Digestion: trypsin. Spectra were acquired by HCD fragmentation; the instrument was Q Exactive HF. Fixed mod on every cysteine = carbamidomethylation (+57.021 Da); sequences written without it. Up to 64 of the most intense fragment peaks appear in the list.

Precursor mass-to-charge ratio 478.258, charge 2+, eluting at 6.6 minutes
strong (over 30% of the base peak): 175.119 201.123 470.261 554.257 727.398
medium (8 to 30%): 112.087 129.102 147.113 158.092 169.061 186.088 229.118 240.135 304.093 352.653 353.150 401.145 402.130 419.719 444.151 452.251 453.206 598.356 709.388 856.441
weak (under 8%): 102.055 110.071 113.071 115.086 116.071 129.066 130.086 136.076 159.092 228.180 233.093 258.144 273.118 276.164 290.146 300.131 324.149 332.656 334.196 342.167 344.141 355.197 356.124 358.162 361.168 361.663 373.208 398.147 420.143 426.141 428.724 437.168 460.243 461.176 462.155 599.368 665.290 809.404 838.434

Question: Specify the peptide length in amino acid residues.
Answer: It has 8 residues.

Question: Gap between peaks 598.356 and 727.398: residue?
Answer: The spacing comes out at 129.042. That corresponds to glutamate (E), residue mass 129.043.

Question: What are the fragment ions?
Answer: 102.055 Imm-E | 129.102 y(1)-H2O | 130.086 y(1)-NH3 | 147.113 y(1) | 201.123 a(2) | 229.118 b(2) | 258.144 y(2)-H2O | 355.197 y(3)-H2O | 358.162 b(3) | 373.208 y(3) | 419.719 y(7)-H2O^2+ | 428.724 y(7)^2+ | 452.251 y(4)-H2O | 470.261 y(4) | 598.356 y(5) | 709.388 y(6)-H2O | 727.398 y(6) | 809.404 b(7) | 838.434 y(7)-H2O | 856.441 y(7)

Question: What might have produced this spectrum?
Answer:
1) VEEKPPEK, 0.99